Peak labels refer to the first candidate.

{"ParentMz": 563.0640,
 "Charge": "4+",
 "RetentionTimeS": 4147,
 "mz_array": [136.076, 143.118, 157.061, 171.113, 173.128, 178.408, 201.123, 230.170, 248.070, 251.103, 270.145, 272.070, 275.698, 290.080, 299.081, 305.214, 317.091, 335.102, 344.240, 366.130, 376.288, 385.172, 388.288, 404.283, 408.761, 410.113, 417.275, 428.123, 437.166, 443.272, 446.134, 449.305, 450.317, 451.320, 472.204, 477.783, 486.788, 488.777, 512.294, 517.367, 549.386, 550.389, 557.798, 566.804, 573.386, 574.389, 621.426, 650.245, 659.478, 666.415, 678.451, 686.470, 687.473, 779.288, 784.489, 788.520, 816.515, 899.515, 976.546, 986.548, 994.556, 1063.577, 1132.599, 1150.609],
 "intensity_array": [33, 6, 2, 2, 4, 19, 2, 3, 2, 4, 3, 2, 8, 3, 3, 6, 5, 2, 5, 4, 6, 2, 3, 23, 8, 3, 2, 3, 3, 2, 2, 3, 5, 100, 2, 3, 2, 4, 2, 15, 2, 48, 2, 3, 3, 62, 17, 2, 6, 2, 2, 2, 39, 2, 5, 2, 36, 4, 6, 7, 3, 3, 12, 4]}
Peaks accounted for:
- y1, 451.320
- y2, 550.389
- y2^2, 275.698
- y3, 621.426
- y4, 784.489
- y5, 899.515
- y6, 986.548
- b1, 404.283
- b2, 517.367
- b3, 574.389
- b4, 687.473
- b5, 816.515
- b6, 976.546
- b7, 1063.577
- b8, 1150.609
- b8-H2O, 1132.599
- a1, 376.288
- a4, 659.478
- a5, 788.520
- int IG-CO, 143.118
- int IG, 171.113
- int SI-CO, 173.128
- int SI, 201.123
- int C(+57.02)S, 248.070
- int EC(+57.02)-H2O, 272.070
- int EC(+57.02), 290.080
- int C(+57.02)SS-H2O, 317.091
- int C(+57.02)SS, 335.102
- int SDY, 366.130
- int SDYA, 437.166
- imm(Y), 136.076
- whole tag, 305.214
Sequence: (+304.21)-VIGIEC(+57.02)SSISDYAVK(+304.21) 99%
Elemental formula: C87[13C]14H167N19[15N]4O31S | Calculated monoisotopic mass: 2248.2270 Da | Precursor mass error: -0.1 ppm | Explained intensity: 82% | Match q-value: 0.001 | From protein: Protein arginine N-methyltransferase 1 (PRMT1, Q99873) | Neutral mass: 2248.227 Da

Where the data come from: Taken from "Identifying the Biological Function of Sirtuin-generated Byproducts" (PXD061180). The sample was obtained from Homo sapiens. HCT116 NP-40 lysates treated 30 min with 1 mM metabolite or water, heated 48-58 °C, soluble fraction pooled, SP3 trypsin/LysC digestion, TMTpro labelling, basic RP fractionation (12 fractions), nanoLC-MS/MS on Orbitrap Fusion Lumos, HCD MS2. Experimental condition: strain: HCT116; material: cell lysate; extract: soluble fraction after 48-58 °C heat gradient; multiplexed treatments: water control, O-acetyl-ADP-ribose, ADP-ribose, nicotinamide, NAD, AMP (1 mM each). Peptides were generated by digestion with trypsin. Acquisition: HCD on Orbitrap Fusion Lumos.